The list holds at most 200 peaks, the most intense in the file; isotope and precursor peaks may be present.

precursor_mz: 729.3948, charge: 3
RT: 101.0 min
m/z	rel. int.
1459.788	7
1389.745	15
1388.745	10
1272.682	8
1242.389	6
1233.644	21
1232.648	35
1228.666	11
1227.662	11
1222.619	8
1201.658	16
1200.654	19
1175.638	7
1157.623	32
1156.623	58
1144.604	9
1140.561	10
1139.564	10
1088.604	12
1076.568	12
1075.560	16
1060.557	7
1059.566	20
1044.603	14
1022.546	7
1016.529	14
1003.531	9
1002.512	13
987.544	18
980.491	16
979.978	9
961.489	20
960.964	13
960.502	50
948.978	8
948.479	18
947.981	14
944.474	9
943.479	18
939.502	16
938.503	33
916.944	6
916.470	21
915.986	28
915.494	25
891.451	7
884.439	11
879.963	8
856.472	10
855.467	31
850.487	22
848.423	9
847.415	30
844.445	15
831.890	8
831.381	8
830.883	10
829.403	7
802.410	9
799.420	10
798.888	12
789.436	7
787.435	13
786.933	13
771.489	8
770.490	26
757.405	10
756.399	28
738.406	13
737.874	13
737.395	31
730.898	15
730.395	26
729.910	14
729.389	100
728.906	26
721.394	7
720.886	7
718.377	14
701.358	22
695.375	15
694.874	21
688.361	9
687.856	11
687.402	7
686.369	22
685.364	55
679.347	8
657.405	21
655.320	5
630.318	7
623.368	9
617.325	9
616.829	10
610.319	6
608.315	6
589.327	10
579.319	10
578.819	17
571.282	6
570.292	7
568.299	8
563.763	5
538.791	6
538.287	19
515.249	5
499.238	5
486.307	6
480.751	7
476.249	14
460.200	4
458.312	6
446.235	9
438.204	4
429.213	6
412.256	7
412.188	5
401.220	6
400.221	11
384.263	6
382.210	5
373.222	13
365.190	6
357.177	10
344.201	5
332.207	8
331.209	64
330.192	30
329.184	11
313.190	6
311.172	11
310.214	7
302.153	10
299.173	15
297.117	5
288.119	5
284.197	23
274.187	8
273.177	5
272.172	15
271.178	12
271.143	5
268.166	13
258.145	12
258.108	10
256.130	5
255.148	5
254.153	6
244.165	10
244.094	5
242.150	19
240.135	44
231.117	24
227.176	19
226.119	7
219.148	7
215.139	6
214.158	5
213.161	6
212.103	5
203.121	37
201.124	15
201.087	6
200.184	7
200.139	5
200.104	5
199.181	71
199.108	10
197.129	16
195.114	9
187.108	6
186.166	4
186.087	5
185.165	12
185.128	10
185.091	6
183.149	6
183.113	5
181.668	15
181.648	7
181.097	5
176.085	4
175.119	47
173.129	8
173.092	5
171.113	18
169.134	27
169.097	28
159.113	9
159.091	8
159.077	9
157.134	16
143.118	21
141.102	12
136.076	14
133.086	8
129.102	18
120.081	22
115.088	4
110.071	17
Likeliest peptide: VSAVAADIAGVGSTHINHLTPR, probability 0.99
Modified residues: none
Molecular formula: C94H156N30O30
Theoretical neutral mass: 2185.1604 Da
Mass error: +1.0 ppm
Explained intensity: 26%
Cleavages seen: 20 of 21
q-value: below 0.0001
Protein: 2-oxoadipate dioxygenase/decarboxylase (Rv3292, P9WL01)
Protein positions: 208-229
Taxon: Mycobacterium tuberculosis
Residues whose order the peaks leave open: V1-S2
What each peak is: immonium H (110.071), a2+ (159.113), b2-H2O+ (169.097), y1+ (175.119), b2+ (187.108), b3-H2O+ (240.135), internal AVA (242.150), y2-NH3+ (255.148), internal AAD (258.108), b3+ (258.145), y2+ (272.172), y2+ iso1 (273.177), internal AVAA (313.190), internal SAVA (329.184), internal VAAD (357.177), y3+ (373.222), y4+ (486.307), y11-NH3++ (608.315), y11++ (616.829), y11++ iso1 (617.325), y5+ (623.368), y13++ (694.874), y13++ iso1 (695.375), parent+++ (729.389), y6+ (737.395), y15++ (786.933), y15++ iso1 (787.435), y16++ (844.445), y7+ (850.487), b10+ (855.467), b10+ iso1 (856.472), y17++ (879.963), y18++ (915.494), y8+ (987.544), y9+ (1088.604), y10+ (1175.638), y11+ (1232.648), y11+ iso1 (1233.644), y13+ (1388.745), y13+ iso1 (1389.745), y14+ (1459.788)

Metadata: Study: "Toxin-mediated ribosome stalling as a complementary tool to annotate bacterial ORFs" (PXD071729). The sample material stems from Mycobacterium tuberculosis H37Rv. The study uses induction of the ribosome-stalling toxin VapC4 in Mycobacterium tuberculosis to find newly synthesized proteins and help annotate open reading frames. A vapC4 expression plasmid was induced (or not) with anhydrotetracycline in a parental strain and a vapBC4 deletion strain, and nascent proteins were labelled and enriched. Digest: trypsin. The instrument was Orbitrap Eclipse.